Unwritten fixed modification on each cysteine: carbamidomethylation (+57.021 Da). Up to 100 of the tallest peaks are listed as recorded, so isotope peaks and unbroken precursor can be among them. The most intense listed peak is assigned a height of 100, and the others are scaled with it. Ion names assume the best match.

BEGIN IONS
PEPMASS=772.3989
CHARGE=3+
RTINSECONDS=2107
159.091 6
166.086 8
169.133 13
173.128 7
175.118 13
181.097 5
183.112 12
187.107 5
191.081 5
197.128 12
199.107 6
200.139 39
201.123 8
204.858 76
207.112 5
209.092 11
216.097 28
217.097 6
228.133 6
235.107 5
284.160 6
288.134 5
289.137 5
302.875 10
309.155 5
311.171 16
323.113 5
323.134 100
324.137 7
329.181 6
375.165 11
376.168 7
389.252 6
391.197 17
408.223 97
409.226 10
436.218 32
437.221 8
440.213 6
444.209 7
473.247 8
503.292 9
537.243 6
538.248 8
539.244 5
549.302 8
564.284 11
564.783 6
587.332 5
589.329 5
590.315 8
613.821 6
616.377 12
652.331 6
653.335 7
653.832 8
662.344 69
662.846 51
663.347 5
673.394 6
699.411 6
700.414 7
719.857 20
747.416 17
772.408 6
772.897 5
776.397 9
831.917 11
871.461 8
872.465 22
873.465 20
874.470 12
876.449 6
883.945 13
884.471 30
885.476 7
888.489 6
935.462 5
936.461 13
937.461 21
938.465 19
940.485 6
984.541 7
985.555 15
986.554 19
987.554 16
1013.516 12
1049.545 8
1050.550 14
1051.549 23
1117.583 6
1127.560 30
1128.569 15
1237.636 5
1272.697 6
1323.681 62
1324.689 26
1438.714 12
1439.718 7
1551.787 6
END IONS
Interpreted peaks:
y1 +R	175.118
y3 +TI	389.252
y4 +N	503.292
y5 +L	616.377
y6 +M	747.416
y7 +H	884.471
y8 +E	1013.516
y9 +N	1127.560
y9++	564.284
y10++ +V	613.821
y11 +P	1323.681
y11++	662.344
y12 +D	1438.714
y12++	719.857
y13 +L	1551.787
y13++	776.397
y15++ +SQ	883.945
y16++ +I	940.485
b2 +[-17.0265]-QP	209.092
b3 +N	323.134
b4 +I	436.218
b5 +I	549.302
y11-H2O++	653.335
y11-NH3++	653.832
y14-NH3++	831.917
b2-H2O	191.081
a2	181.097
a4	408.223
internal-PV-CO	169.133
internal-IS-CO	173.128
internal-IS-H2O	183.112
internal-PV	197.128
internal-NI-CO	200.139
internal-IS	201.123
internal-SQ	216.097
internal-NI	228.133
internal-PVN	311.171
internal-ISQ	329.181
internal-PVNE	440.213
internal-SQLD	444.209
b3 iso1	324.137
a4 iso1	409.226
b4 iso1	437.221
y9++ iso1	564.783
y11++ iso1	662.846
y11++ iso2	663.347
y7 iso1	885.476
y9 iso1	1128.569
y11 iso1	1324.689
y12 iso1	1439.718
Top hit: [-17.0265]-QPNIISQLDPVNEHMLNTIR (very strong, 99%)
Chemical formula: C100H163N29O32S
Protein: ATP-dependent RNA helicase A (Dhx9, O70133)
Position in protein: 1118-1137
Measured neutral mass: 2314.175 Da
Residues the ladder does not order: Q1-P2, S6-Q7, T18-I19

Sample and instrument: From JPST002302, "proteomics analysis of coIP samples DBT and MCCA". The analysed material came from Mus musculus. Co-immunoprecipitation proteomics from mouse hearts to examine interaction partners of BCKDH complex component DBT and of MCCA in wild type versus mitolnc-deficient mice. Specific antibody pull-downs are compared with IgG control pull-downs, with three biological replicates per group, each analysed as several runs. The sample: treatment: anti-MCCA antibody pull-down. Peptides were produced with trypsin as the protease. Fragmentation by HCD; spectra measured on Q Exactive.